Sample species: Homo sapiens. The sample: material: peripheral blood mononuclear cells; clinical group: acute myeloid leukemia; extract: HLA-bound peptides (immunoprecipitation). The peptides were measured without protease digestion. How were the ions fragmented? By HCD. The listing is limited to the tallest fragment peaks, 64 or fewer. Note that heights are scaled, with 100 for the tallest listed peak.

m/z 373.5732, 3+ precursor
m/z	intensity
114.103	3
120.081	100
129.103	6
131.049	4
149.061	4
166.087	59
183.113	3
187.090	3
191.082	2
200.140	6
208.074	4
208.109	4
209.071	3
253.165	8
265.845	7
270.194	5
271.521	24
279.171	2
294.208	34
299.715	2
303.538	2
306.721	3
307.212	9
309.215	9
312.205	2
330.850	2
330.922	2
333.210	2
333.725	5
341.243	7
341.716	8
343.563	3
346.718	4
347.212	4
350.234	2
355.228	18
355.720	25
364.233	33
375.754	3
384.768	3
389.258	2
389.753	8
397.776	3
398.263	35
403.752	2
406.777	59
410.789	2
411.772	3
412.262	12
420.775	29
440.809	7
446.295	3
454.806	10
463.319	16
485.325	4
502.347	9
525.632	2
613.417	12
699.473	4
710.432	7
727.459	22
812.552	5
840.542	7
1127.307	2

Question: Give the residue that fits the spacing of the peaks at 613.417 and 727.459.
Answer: Spacing 114.042 -> asparagine (N), residue mass 114.043.

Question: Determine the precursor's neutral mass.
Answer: Multiplying (m/z − 1.00728) by 3 gives a neutral mass of 1117.698 Da.

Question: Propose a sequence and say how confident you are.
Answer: IRKSKNILF
Assignment confidence: 99%

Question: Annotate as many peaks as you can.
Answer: F immonium (120.081); y1 (166.087); b2-NH3 (253.165); b2 (270.194); y2 (279.171); b5^2+ (307.212); b6-H2O^2+ (355.228); b6-NH3^2+ (355.720); b6^2+ (364.233); b7-H2O^2+ (411.772); b7-NH3^2+ (412.262); b7^2+ (420.775); b4 (485.325); b5 (613.417); b6-NH3 (710.432); b6 (727.459); a7 (812.552); b7 (840.542)